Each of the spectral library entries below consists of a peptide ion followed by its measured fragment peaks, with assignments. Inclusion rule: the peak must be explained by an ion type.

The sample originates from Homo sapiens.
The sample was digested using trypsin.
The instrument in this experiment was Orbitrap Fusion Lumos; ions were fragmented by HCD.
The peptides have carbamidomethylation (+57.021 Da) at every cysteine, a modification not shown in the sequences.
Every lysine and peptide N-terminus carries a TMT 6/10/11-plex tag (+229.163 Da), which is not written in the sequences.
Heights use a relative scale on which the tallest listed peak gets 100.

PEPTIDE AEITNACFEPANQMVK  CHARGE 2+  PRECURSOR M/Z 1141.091
(230.1697, 84) = cleaved tag
(301.2064, 23) = b1
(376.2752, 87) = y1
(402.2510, 24) = a2
(430.2497, 100) = b2
(475.3442, 35) = y2
(543.3341, 46) = b3
(606.3853, 28) = y3
(644.3808, 35) = b4
(730.4269, 14) = a5
(734.4470, 16) = y4
(758.4307, 41) = b5
(829.4694, 25) = b6
(1016.5704, 81) = y7
(1132.5845, 32) = prec-NH3²⁺
(1133.0779, 67) = prec-NH3²⁺ M+1
(1136.5620, 21) = b8
(1265.6034, 52) = b9
(1266.6066, 56) = b9 M+1
Reliability: confident, 99%